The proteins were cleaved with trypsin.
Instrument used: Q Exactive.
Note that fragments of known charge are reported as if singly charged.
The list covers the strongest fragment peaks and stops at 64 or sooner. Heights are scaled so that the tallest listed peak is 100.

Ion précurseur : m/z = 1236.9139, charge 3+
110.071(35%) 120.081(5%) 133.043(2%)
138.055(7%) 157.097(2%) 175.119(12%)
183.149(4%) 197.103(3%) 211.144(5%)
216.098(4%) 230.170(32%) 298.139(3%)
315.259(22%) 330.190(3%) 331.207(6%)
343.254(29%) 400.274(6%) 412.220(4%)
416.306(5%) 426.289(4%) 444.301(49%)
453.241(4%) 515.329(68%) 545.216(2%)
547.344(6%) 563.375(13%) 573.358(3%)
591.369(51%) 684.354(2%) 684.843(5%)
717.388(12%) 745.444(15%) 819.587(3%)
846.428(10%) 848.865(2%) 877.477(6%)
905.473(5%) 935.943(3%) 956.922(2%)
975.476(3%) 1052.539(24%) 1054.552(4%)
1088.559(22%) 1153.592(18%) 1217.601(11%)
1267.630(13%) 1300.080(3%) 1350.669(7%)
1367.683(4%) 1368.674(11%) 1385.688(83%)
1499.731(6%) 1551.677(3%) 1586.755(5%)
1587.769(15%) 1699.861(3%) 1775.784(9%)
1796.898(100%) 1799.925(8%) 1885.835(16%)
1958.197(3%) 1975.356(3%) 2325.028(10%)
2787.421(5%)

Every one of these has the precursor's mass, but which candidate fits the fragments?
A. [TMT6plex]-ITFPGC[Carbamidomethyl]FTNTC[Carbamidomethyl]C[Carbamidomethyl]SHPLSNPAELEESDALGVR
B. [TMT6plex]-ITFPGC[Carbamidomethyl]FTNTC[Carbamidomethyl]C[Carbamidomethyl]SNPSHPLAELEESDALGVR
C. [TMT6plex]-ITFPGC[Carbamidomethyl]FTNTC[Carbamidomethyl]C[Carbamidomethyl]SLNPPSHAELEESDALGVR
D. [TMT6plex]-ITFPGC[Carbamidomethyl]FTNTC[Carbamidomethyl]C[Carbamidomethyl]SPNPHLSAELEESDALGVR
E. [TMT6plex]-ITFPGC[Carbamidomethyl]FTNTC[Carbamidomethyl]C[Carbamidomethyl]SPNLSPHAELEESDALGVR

Option A.

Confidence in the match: 0.90
Alternative assignments: [TMT6plex]-ITFPGC[Carbamidomethyl]FTNTC[Carbamidomethyl]C[Carbamidomethyl]SHPLSNPAELEESDLAGVR (0.05)
Peak labels (first sequence): 175.119 (y1), 331.207 (y3), 515.329 (y5), 717.388 (y7), 846.428 (y8), 975.476 (y9), 1088.559 (y10), 1217.601 (y11), 1385.688 (y13), 1499.731 (y14), 1586.755 (y15), 1699.861 (y16), 1796.898 (y17), 343.254 (b1), 444.301 (b2), 591.369 (b3), 745.444 (b5), 905.473 (b6), 1052.539 (b7), 1153.592 (b8), 1267.630 (b9), 1368.674 (b10), 1775.784 (b13), 956.922 (b14++), 1367.683 (y13-H2O), 684.843 (y13-NH3++), 426.289 (b2-H2O), 573.358 (b3-H2O), 1350.669 (b10-H2O), 315.259 (a1), 416.306 (a2), 563.375 (a3), 877.477 (a6), 157.097 (GV internal), 183.149 (PL-CO internal), 211.144 (PL internal), 216.098 (TN internal), 298.139 (PAE internal), 412.220 (PLSN internal), 110.071 (immonium H), 120.081 (immonium F), 133.043 (immonium C(cam)), 230.170 (whole tag)